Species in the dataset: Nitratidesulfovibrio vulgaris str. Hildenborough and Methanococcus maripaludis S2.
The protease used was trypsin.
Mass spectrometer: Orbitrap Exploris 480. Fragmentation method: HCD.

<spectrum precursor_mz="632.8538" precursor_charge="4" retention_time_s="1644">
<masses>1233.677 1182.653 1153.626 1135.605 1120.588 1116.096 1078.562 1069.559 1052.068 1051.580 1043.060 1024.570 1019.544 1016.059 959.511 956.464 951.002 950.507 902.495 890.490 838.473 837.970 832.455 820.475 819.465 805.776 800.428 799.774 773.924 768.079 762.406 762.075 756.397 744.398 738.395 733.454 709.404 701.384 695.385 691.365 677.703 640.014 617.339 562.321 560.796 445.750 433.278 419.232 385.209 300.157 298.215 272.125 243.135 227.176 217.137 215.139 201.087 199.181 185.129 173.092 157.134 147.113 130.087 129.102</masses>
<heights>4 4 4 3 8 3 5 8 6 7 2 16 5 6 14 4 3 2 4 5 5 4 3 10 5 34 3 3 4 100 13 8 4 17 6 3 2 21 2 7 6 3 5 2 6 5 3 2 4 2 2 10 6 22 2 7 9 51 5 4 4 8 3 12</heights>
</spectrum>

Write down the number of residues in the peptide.
The peptide has 23 residues.

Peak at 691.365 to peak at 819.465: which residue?
The difference is 128.100, which corresponds to lysine (K), residue mass 128.095.

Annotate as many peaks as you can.
147.113 (y1); 433.278 (y4); 562.321 (y5); 691.365 (y6); 819.465 (y7); 890.490 (y8); 445.750 (y8^2+); 1019.544 (y9); 1120.588 (y10); 560.796 (y10^2+); 1233.677 (y11); 617.339 (y11^2+); 709.404 (y13^2+); 773.924 (y14^2+); 837.970 (y15^2+); 902.495 (y16^2+); 959.511 (y17^2+); 640.014 (y17^3+); 1016.059 (y18^2+); 677.703 (y18^3+); 1051.580 (y19^2+); 701.384 (y19^3+); 1116.096 (y20^2+); 744.398 (y20^3+); 768.079 (y21^3+); 805.776 (y22^3+); 227.176 (b2); 298.215 (b3); 1182.653 (b11); 129.102 (y1-18); 130.087 (y1-17); 950.507 (y17-18^2+); 951.002 (y17-17^2+); 1043.060 (y19-17^2+); 199.181 (a2); 157.134 (int LA-28); 173.092 (int AE-28); 185.129 (int LA); 201.087 (int AE); 215.139 (int LT); 272.125 (int AEA); 385.209 (int LAEA); 838.473 (y15^2+ iso1)

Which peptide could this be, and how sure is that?
- ILAEALNEKEAILTEAKEEASKK: 99%